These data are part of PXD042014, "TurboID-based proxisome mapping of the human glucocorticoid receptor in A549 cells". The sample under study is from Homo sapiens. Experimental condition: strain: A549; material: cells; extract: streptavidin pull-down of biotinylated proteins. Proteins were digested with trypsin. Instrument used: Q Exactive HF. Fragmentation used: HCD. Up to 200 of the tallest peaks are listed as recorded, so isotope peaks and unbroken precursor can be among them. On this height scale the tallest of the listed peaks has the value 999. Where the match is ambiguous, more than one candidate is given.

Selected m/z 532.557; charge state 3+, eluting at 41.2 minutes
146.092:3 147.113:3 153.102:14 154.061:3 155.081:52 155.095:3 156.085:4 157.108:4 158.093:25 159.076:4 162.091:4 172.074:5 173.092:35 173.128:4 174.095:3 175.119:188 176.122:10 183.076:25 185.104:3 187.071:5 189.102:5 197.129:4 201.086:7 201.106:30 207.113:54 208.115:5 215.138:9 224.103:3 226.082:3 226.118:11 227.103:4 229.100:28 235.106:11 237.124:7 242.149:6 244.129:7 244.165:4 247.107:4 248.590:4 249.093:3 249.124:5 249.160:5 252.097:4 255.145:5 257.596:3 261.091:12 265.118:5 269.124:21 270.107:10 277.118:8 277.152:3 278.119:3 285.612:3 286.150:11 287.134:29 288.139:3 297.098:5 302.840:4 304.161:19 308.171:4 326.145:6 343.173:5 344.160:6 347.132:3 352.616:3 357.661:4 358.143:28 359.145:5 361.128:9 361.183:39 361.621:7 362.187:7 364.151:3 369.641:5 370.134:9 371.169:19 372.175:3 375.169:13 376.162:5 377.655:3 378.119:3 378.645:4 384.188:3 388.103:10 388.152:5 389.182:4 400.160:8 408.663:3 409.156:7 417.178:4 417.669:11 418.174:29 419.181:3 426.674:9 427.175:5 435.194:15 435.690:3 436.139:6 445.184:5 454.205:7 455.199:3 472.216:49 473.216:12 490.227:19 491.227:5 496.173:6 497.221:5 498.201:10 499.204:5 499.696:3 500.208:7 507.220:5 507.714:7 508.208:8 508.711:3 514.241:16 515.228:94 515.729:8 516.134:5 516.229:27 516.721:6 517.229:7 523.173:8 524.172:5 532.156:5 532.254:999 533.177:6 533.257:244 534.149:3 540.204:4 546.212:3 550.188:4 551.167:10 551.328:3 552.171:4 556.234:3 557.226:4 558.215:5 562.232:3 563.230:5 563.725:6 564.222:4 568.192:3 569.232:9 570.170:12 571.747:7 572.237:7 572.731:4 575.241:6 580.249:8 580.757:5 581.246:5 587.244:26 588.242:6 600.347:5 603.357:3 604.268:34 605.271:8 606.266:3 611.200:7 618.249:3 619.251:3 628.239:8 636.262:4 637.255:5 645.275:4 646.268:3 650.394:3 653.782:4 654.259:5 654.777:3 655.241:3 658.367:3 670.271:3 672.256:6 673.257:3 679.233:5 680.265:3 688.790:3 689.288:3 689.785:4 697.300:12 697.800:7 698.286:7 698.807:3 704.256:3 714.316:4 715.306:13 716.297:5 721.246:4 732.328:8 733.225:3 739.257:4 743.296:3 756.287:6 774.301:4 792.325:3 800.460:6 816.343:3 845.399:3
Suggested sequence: unidentified
Observed mass: 1594.649 Da